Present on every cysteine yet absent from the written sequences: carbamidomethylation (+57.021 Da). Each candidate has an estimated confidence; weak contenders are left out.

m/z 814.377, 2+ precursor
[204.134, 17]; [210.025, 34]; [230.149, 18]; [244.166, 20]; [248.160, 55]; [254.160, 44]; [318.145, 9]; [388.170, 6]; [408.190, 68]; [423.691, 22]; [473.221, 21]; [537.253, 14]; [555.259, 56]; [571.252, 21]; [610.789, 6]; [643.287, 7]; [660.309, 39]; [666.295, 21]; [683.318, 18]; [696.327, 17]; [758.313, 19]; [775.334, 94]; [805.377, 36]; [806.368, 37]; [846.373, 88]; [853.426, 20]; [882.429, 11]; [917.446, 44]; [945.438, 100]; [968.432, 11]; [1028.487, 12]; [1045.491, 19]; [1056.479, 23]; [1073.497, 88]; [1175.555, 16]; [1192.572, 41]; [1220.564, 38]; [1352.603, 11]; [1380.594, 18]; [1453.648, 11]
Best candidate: RPGSFDDAVQFCTK, 0.99
Modifications: only the fixed ones; Molecular formula: C70H106N20O23S; Intensity explained: 82%; Bond coverage: 8 of 13; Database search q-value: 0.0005; Stretches of unproven order: R1-P2, G3-D6, T13-K14
What each peak is: 230.149 y2-H2O, 248.160 y2, 254.160 b2, 388.170 b7++, 408.190 y3, 423.691 b8++, 473.221 b9++, 537.253 b10++, 555.259 y4, 610.789 b11++, 643.287 b6-NH3, 660.309 b6, 666.295 y5-NH3, 683.318 y5, 758.313 b7-NH3, 775.334 b7, 805.377 precursor-H2O++, 846.373 b8, 853.426 y7, 917.446 a9, 945.438 b9, 1056.479 b10-NH3, 1073.497 b10, 1192.572 a11, 1220.564 b11, 1352.603 a12, 1380.594 b12, 1453.648 y13-H2O

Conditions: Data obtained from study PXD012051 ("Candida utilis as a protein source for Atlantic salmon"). The specimen is from Salmo salar. Sample conditions: material: blood plasma. enzyme=trypsin. Spectra from Q Exactive.